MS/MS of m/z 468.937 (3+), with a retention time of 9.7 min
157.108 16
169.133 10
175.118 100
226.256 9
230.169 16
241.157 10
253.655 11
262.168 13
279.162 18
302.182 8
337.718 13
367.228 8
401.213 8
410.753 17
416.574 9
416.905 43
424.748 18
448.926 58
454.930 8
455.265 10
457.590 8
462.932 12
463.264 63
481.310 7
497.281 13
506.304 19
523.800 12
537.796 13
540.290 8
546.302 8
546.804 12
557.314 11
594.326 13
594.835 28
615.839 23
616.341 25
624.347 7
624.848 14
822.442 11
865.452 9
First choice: [+229.1629]-HRPVEPERR
ID confidence: 99%
Explained intensity: 54%
Bond coverage: 5 of 8
Protein: Large ribosomal subunit protein bL19m (MRPL19, P49406)
Position in protein: 66-74
Protein's organism: Homo sapiens
Measured neutral mass: 1403.789 Da
What each peak is: 175.118 -> y(1)+; 557.314 -> y(4)+; 279.162 -> y(4)++; 367.228 -> b(1)+; 262.168 -> b(2)++; 424.748 -> b(5)++; 537.796 -> b(7)++; 615.839 -> b(8)++; 157.108 -> y(1)-H2O+; 540.290 -> y(4)-NH3+; 865.452 -> y(7)-NH3+; 506.304 -> b(2)-NH3+; 253.655 -> b(2)-NH3++; 302.182 -> b(3)-NH3++; 462.932 -> precursor-H2O+++; 463.264 -> precursor-NH3+++; 230.169 -> tag ion; 616.341 -> b(8)++ 13C

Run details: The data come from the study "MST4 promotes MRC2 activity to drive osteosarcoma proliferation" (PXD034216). Organism(s): Homo sapiens. Experimental condition: strain: SaOS-2; material: osteosarcoma cells; tmt mix: MST4 overexpression and empty vector control, three replicates each. Proteolysis: trypsin. Peptides were fragmented with HCD and the spectra were recorded on Orbitrap Fusion.